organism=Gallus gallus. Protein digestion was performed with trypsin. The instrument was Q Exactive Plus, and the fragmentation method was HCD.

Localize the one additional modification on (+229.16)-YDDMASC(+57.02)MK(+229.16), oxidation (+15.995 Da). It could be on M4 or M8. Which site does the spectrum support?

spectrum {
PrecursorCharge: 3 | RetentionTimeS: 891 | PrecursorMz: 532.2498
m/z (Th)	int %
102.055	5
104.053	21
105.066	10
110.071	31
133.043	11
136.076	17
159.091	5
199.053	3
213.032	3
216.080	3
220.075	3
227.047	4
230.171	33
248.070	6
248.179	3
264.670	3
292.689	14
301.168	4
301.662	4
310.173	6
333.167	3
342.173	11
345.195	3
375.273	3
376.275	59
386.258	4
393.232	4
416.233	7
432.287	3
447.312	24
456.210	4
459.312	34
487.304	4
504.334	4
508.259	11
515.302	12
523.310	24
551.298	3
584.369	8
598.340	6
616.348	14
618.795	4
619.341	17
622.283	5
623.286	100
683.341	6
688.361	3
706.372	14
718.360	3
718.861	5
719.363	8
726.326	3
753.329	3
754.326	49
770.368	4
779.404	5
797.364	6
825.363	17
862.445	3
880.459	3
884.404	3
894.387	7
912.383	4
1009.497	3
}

The evidence from y2 at 523.310, b4 at 754.326 and b5 at 825.363 fits M8 and not M4. The modification resides on M8; written in full, (+229.16)-YDDMASC(+57.02)M(+15.99)K(+229.16).

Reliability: 0.99
Peak assignments:
- 104.053: M immonium
- 133.043: C(cam) immonium
- 136.076: Y immonium
- 220.075: int SC(+57.02)-CO
- 230.171: whole tag
- 248.070: int SC(+57.02)
- 310.173: y3-CH4SO^2
- 342.173: y3^2
- 376.275: y1
- 393.232: b1
- 459.312: y2-CH4SO
- 508.259: b2
- 523.310: y2
- 619.341: y3-CH4SO
- 623.286: b3
- 683.341: y3
- 706.372: y4-CH4SO
- 726.326: a4
- 754.326: b4
- 770.368: y4
- 797.364: a5
- 825.363: b5
- 894.387: b6-H2O
Probable second peptide in the scan: (+229.16)-DAVTYTEHAK(+229.16)/3 at m/z 531.63, with b2 416.233, y2 447.312, b3 515.302, y3 584.369, b4 616.348, b6 880.459, b7 1009.497